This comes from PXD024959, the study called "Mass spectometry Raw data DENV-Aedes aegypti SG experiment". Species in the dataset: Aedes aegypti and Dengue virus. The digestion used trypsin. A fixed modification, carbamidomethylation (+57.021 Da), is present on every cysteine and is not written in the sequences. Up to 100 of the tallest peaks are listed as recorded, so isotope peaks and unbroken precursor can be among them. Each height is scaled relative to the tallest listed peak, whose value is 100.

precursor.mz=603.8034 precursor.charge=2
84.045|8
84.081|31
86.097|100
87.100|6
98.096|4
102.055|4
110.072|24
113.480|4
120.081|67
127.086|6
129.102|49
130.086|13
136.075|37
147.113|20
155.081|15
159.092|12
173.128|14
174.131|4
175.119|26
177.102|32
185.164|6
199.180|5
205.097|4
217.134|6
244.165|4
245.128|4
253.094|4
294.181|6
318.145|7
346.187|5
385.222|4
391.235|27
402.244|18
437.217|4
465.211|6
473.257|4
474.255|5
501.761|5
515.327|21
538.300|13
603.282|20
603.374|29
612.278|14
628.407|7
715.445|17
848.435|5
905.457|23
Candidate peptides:
1) GFPGYFFPFK, 99%
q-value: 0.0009; Source protein: AAEL010783-PA (AaeL_AAEL010783, A0A1S4FR93); Taxon: Aedes aegypti
Marked peaks: y1 (147.113); y2 (294.181); y3 (391.235); y4 (538.300); y6 (848.435); y7 (905.457); y8 2+ (501.761); b2 (205.097); y1-H2O (129.102); y1-NH3 (130.086); a2 (177.102); int PGY (318.145); int FPGY (465.211); int PGYFF (612.278); immonium K-NH3 (84.081); immonium F (120.081); immonium Y (136.075)